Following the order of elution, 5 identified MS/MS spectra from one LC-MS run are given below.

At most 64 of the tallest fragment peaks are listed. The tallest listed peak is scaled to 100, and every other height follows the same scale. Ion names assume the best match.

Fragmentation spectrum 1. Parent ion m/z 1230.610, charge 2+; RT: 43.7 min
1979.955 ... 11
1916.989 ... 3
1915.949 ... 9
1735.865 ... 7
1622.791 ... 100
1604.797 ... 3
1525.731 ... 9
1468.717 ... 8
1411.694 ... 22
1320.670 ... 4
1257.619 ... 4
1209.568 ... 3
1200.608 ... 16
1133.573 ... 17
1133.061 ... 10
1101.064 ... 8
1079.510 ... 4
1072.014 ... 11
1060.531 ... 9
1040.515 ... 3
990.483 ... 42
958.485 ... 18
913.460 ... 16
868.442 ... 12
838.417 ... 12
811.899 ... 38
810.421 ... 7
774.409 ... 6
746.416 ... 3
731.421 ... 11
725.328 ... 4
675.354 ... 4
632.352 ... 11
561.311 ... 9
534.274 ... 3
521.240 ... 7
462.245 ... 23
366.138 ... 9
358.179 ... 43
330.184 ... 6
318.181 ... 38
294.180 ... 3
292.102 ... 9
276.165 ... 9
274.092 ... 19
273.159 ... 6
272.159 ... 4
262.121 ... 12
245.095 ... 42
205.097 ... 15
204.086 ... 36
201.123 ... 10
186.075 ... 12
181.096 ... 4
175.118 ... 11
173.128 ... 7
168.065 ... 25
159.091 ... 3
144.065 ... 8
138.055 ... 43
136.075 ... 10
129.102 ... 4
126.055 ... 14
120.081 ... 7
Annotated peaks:
| m/z | ion |
|---|---|
| 175.118 | y1 |
| 276.165 | y2 |
| 462.245 | y3 |
| 561.311 | y4 |
| 632.352 | y5 |
| 731.421 | y6 |
| 1200.608 | y11 |
| 1257.619 | y12 |
| 1411.694 | y14 |
| 1468.717 | y15 |
| 1525.731 | y16 |
| 1622.791 | y17 |
| 811.899 | y17(2+) |
| 1735.865 | y18 |
| 868.442 | y18(2+) |
| 1979.955 | y20 |
| 990.483 | y20(2+) |
| 1072.014 | y21(2+) |
| 205.097 | b2 |
| 318.181 | b3 |
| 725.328 | b6 |
| 838.417 | b7 |
| 1604.797 | y17-H2O |
| 958.485 | y20-CH4SO(2+) |
| 810.421 | a7 |
| 245.095 | int(PM(+15.99)) |
| 358.179 | int(PM(+15.99)L) |
| 521.240 | int(IYPM(+15.99)) |
| 120.081 | F immonium |
| 136.075 | Y immonium |
| 159.091 | W immonium |
Putative peptide: GFIYPM(+15.99)LPGGPGGPGAEDVAVWTR (prob. 99%)

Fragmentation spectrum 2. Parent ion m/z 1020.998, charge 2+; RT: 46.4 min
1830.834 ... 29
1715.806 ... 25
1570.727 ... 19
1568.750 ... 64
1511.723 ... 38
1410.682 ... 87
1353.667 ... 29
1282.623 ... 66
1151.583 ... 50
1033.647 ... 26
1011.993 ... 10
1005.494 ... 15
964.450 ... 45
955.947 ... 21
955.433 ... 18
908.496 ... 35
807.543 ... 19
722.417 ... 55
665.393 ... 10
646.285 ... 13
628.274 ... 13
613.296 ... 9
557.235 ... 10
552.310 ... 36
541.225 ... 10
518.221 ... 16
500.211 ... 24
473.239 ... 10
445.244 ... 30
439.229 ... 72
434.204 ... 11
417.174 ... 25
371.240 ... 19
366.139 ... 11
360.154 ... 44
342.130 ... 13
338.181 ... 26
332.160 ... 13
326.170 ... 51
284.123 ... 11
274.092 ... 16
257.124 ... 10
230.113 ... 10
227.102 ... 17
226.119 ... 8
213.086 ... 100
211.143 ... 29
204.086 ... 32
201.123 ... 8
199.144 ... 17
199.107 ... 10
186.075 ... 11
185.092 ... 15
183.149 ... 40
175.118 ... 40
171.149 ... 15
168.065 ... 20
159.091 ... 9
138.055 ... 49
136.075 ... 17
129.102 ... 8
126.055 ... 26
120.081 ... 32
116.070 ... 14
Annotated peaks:
| m/z | ion |
|---|---|
| 175.118 | y1 |
| 338.181 | y2 |
| 439.229 | y3 |
| 552.310 | y4 |
| 665.393 | y5 |
| 722.417 | y6 |
| 908.496 | y7 |
| 1151.583 | y9 |
| 1282.623 | y10 |
| 1353.667 | y11 |
| 1410.682 | y12 |
| 1511.723 | y13 |
| 1568.750 | y14 |
| 1715.806 | y15 |
| 1830.834 | y16 |
| 964.450 | y17(2+) |
| 211.143 | b2 |
| 326.170 | b3 |
| 473.239 | b4 |
| 955.947 | y17-NH3(2+) |
| 613.296 | b6-H2O |
| 183.149 | a2 |
| 445.244 | a4 |
| 1011.993 | p-H2O(2+) |
| 185.092 | int(PD-CO) |
| 213.086 | int(PD) |
| 230.113 | int(TGA) |
| 360.154 | int(PDF) |
| 417.174 | int(PDFG) |
| 518.221 | int(PDFGT) |
| 120.081 | F immonium |
| 136.075 | Y immonium |
| 159.091 | W immonium |
Putative peptide: IPDFGTGAMENWGLITYR (prob. 99%)

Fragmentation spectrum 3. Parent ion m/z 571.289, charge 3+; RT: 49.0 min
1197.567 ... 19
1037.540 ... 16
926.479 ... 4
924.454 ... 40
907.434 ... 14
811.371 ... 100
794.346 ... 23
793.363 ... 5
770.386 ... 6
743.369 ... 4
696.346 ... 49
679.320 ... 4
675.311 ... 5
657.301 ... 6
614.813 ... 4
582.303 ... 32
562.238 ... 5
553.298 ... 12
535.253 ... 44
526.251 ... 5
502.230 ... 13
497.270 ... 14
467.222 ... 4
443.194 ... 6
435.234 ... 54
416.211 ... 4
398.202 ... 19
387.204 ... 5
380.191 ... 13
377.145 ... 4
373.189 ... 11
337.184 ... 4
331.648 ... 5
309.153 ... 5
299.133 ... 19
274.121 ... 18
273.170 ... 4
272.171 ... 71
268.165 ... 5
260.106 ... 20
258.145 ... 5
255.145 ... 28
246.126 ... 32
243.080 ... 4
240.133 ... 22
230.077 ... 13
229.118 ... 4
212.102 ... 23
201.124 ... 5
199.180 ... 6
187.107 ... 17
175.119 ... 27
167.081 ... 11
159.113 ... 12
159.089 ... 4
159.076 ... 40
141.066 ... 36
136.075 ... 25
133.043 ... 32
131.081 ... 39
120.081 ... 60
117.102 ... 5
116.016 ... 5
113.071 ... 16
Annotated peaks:
| m/z | ion |
|---|---|
| 175.119 | y1 |
| 272.171 | y2 |
| 435.234 | y3 |
| 582.303 | y4 |
| 696.346 | y5 |
| 811.371 | y6 |
| 924.454 | y7 |
| 1037.540 | y8 |
| 1197.567 | y9 |
| 159.076 | b2 |
| 416.211 | b5 |
| 675.311 | b7 |
| 255.145 | y2-NH3 |
| 679.320 | y5-NH3 |
| 794.346 | y6-NH3 |
| 907.434 | y7-NH3 |
| 141.066 | b2-H2O |
| 212.102 | b3-H2O |
| 299.133 | b4-H2O |
| 398.202 | b5-H2O |
| 497.270 | b6-H2O |
| 657.301 | b7-H2O |
| 770.386 | b8-H2O |
| 131.081 | a2 |
| 159.113 | int(SV-CO) |
| 187.107 | int(SV) |
| 201.124 | int(LN(+0.98)-CO) |
| 229.118 | int(LN(+0.98)) |
| 230.077 | int(N(+0.98)N) |
| 240.133 | int(ASV-H2O) |
| 246.126 | int(C(+57.02)L-CO) |
| 258.145 | int(ASV) |
| 260.106 | int(VC(+57.02)) |
| 274.121 | int(C(+57.02)L) |
| 373.189 | int(VC(+57.02)L) |
| 377.145 | int(N(+0.98)NF) |
| 387.204 | int(C(+57.02)LL) |
| 502.230 | int(C(+57.02)LLN(+0.98)) |
| 120.081 | F immonium |
| 133.043 | C(cam) immonium |
| 136.075 | Y immonium |
Putative peptide: GTASVVC(+57.02)LLN(+0.98)NFYPR (prob. 99%)

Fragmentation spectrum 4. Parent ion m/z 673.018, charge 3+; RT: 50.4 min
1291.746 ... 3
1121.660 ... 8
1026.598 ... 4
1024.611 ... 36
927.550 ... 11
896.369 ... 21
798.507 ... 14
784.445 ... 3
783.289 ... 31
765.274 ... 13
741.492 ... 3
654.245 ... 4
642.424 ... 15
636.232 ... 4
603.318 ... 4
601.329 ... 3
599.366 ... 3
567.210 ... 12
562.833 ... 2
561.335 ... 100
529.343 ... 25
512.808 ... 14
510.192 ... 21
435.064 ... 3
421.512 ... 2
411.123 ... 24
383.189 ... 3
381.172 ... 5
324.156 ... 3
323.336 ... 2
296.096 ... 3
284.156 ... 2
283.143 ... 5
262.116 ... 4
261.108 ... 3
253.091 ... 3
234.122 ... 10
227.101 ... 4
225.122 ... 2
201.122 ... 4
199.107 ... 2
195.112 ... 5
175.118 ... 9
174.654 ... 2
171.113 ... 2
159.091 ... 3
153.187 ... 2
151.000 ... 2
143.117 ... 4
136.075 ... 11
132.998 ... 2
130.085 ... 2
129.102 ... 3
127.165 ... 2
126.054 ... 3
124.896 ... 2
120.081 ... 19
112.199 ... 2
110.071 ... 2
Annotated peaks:
| m/z | ion |
|---|---|
| 175.118 | y1 |
| 529.343 | y5 |
| 642.424 | y6 |
| 741.492 | y7 |
| 798.507 | y8 |
| 927.550 | y9 |
| 1024.611 | y10 |
| 512.808 | y10(2+) |
| 1121.660 | y11 |
| 561.335 | y11(2+) |
| 296.096 | b2 |
| 411.123 | b3 |
| 510.192 | b4 |
| 567.210 | b5 |
| 654.245 | b6 |
| 783.289 | b7 |
| 896.369 | b8 |
| 636.232 | b6-H2O |
| 765.274 | b7-H2O |
| 143.117 | int(LG-CO) |
| 171.113 | int(LG) |
| 195.112 | int(PP) |
| 199.107 | int(PE-CO) |
| 227.101 | int(PE) |
| 253.091 | int(HD) |
| 324.156 | int(PPE) |
| 381.172 | int(PPEG) |
| 383.189 | int(PEGV) |
| 110.071 | H immonium |
Putative peptide: (+43.01)-DHDVGSELPPEGVLGALLR (prob. 99%)

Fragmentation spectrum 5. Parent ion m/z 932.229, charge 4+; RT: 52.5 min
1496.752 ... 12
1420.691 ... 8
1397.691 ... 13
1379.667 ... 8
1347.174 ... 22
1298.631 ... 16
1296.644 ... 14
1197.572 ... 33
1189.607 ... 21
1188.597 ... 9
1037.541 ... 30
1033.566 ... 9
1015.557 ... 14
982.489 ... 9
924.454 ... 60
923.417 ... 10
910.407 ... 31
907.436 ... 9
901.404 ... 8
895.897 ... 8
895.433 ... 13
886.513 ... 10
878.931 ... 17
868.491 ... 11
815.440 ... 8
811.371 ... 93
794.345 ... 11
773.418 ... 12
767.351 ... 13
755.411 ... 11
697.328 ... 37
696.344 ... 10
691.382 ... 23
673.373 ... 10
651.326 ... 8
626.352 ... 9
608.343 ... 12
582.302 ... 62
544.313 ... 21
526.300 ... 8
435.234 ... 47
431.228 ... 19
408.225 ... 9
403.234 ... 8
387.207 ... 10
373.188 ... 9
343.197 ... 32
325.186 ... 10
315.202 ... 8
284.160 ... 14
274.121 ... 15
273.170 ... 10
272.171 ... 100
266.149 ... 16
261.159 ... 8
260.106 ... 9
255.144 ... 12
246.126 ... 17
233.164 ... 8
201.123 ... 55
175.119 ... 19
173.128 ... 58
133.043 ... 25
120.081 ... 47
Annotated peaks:
| m/z | ion |
|---|---|
| 175.119 | y1 |
| 272.171 | y2 |
| 435.234 | y3 |
| 582.302 | y4 |
| 697.328 | y5 |
| 811.371 | y6 |
| 924.454 | y7 |
| 1037.541 | y8 |
| 1197.572 | y9 |
| 1296.644 | y10 |
| 1298.631 | y23(2+) |
| 1347.174 | y24(2+) |
| 1420.691 | y25(2+) |
| 201.123 | b2 |
| 343.197 | b4 |
| 626.352 | b7 |
| 773.418 | b8 |
| 1033.566 | b10 |
| 255.144 | y2-NH3 |
| 794.345 | y6-NH3 |
| 907.436 | y7-NH3 |
| 325.186 | b4-H2O |
| 608.343 | b7-H2O |
| 755.411 | b8-H2O |
| 868.491 | b9-H2O |
| 1015.557 | b10-H2O |
| 173.128 | a2 |
| 315.202 | a4 |
| 233.164 | int(FI-CO) |
| 246.126 | int(C(+57.02)L-CO) |
| 260.106 | int(VC(+57.02)) |
| 261.159 | int(FI) |
| 266.149 | int(PSV-H2O) |
| 274.121 | int(C(+57.02)L) |
| 284.160 | int(PSV) |
| 373.188 | int(VC(+57.02)L) |
| 387.207 | int(C(+57.02)LL) |
| 408.225 | int(FIF) |
| 431.228 | int(PSVF) |
| 544.313 | int(PSVFI) |
| 691.382 | int(PSVFIF) |
| 120.081 | F immonium |
| 133.043 | C(cam) immonium |
Putative peptide: TVAAPSVFIFPPSDEQLKSGTASVVC(+57.02)LLNN(+0.98)FYPR (prob. 85%) or TVAAPSVFIFPPSDEQLKSGTASVVC(+57.02)LLN(+0.98)NFYPR (prob. 15%)

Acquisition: organism=Homo sapiens. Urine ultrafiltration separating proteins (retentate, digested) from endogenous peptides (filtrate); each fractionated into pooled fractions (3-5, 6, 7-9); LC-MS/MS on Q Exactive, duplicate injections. Conditions of this sample: material: urine; clinical group: healthy; extract: protein fraction (ultrafiltration retentate, digested); fraction: fraction 3-5; method: LC-MS/MS, Q Exactive. Method used for fragmentation: HCD.